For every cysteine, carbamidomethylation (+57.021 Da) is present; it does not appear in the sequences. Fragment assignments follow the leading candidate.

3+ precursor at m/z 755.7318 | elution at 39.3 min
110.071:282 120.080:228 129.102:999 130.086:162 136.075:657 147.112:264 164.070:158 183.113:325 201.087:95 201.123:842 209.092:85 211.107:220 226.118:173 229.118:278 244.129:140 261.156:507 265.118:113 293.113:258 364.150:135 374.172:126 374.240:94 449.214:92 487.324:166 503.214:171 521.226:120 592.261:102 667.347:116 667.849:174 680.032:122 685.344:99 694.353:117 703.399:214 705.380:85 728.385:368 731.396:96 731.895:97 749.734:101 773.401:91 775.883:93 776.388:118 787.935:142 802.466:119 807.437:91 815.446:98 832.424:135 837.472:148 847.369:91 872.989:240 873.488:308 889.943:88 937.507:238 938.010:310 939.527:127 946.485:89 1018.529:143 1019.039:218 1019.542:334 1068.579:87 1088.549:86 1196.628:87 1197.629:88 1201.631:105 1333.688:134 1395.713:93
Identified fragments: no ion series assigned
Rank 1: no confident match
Observed mass: 2264.174 Da

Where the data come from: The sample comes from Prevotella intermedia ATCC 25611 = DSM 20706. Sample conditions: strain: ATCC 25611; medium: brain-heart infusion and tryptic soy broth with hemin, vitamin K and cysteine; time: 24 h growth. Proteolytic enzyme: trypsin. Instrument for these spectra: Orbitrap Fusion Lumos.